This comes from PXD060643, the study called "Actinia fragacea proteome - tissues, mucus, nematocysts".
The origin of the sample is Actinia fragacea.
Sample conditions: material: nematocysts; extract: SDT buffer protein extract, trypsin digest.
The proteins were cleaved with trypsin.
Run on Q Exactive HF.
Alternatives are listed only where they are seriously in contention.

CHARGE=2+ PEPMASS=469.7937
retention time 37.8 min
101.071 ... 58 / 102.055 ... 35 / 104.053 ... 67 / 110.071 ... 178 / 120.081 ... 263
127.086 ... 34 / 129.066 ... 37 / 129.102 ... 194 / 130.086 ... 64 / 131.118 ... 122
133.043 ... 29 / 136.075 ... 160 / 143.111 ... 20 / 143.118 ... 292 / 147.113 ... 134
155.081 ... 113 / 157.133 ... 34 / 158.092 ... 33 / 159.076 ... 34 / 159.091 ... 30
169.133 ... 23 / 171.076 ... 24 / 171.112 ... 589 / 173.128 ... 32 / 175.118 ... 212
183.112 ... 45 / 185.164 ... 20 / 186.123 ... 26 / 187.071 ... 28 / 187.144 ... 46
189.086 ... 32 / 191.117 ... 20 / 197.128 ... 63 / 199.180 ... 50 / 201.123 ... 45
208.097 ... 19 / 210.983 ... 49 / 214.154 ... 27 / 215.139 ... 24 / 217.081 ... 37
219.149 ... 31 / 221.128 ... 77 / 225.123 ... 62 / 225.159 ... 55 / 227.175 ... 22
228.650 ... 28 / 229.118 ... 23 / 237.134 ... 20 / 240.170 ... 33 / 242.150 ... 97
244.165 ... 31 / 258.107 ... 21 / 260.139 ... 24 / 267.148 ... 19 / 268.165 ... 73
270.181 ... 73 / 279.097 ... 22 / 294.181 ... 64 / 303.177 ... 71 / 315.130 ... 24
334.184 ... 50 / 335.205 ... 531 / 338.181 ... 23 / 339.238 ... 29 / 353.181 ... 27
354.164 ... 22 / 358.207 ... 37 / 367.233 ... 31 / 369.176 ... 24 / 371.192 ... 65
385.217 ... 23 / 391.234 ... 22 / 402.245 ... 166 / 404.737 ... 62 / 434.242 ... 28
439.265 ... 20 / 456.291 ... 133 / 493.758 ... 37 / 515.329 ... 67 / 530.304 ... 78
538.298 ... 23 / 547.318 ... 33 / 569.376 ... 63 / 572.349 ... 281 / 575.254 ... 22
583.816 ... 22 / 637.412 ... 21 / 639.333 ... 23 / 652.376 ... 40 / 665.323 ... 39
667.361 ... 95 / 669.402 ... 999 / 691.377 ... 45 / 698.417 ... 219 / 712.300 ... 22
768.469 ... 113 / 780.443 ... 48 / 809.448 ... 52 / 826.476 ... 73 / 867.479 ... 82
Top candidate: AVVPGIVGAR
Estimated confidence: very high
Other possibilities: none
Elemental formula: C42H75N13O11
Precursor mass error: +2.1 ppm
Explained intensity: 49%
Bonds covered: 7 of 9
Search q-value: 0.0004
Source protein: Sulfite oxidase (LOC116291921, A0A6P8HGP3)
Position in protein: 376-385
Peak annotations: 175.118 = y1, 303.177 = y3, 402.245 = y4, 515.329 = y5, 572.349 = y6, 669.402 = y7, 335.205 = y7(2+), 768.469 = y8, 171.112 = b2, 270.181 = b3, 367.233 = b4, 158.092 = y1-NH3, 385.217 = y4-NH3, 652.376 = y7-NH3, 143.118 = a2, 339.238 = a4, 101.071 = internal GA-CO, 127.086 = internal PG-CO, 129.066 = internal GA, 155.081 = internal PG, 169.133 = internal VP-CO, 197.128 = internal VP, 268.165 = internal PGI
Likely also present: LQDALSLHQLNR, 3+, precursor 469.93. Ions: 242.150 = b2, 530.304 = y4, 667.361 = y5, 780.443 = y6, 867.479 = y7